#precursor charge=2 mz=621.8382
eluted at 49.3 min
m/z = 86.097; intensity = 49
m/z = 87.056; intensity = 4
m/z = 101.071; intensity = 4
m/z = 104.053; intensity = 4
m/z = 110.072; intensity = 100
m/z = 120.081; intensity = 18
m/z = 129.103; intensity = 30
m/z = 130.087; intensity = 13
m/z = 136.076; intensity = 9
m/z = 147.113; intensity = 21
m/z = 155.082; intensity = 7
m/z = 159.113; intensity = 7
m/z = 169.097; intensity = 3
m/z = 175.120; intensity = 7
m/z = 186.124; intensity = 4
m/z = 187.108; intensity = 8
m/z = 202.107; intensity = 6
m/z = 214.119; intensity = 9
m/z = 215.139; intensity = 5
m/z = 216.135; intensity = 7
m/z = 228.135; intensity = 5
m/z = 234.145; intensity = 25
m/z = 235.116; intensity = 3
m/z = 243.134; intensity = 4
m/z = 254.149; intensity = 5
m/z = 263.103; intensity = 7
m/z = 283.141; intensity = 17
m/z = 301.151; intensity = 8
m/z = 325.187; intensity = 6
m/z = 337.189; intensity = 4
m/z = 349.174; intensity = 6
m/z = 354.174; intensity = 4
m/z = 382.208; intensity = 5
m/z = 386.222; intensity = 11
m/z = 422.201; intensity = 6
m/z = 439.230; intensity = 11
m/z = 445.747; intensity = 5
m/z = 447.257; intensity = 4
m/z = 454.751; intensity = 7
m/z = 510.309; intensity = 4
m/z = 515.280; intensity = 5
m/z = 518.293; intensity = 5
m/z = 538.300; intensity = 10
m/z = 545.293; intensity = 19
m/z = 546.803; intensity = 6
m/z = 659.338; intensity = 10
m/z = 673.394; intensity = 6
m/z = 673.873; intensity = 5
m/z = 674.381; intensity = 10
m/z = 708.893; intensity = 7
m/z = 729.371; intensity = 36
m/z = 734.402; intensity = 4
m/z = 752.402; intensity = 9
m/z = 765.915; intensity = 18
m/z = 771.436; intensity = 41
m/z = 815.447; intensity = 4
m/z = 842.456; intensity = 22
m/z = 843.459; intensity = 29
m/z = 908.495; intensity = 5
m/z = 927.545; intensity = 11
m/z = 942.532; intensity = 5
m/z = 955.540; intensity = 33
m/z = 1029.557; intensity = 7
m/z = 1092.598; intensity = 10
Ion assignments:
* 147.113 = y1
* 234.145 = y2
* 349.174 = y3
* 545.293 = y5
* 659.338 = y6
* 843.459 = y8
* 942.532 = y9
* 1029.557 = y10
* 515.280 = y10^2
* 214.119 = b3
* 301.151 = b4
* 129.103 = y1-H2O
* 130.087 = y1-NH3
* 216.135 = y2-H2O
* 283.141 = b4-H2O
* 382.208 = b5-H2O
* 87.056 = a2
* 186.124 = a3
* 325.187 = int(LNP)
* 86.097 = imm L/I
Candidate sequences: {"GGVSVALNPVDSK": "99%"}
Modifications: none | Molecular formula: C53H91N15O19 | Monoisotopic mass: 1241.6616 Da | Mass error: +0.2 ppm | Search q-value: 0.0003 | Protein's organism: Ectocarpus siliculosus | Neutral mass: 1241.662 Da
Probably mixed in: RQMVVDIIHPGVANVSK, 3+, precursor 621.68. Ions: y4 447.257, y5 518.293, y7 674.381, b6 729.371, y8 771.436, b7 842.456, y9 908.495, b8 955.540, b9 1092.598

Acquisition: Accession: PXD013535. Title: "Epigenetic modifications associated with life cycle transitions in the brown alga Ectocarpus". Organism of origin: Ectocarpus siliculosus. Sample conditions: strain: Ec32; material: histones from isolated nuclei; extract: acid-extracted histones, SDS-PAGE gel band, protease digest. The peptides come from proteins digested with trypsin. Setup: Q Exactive HF-X, HCD.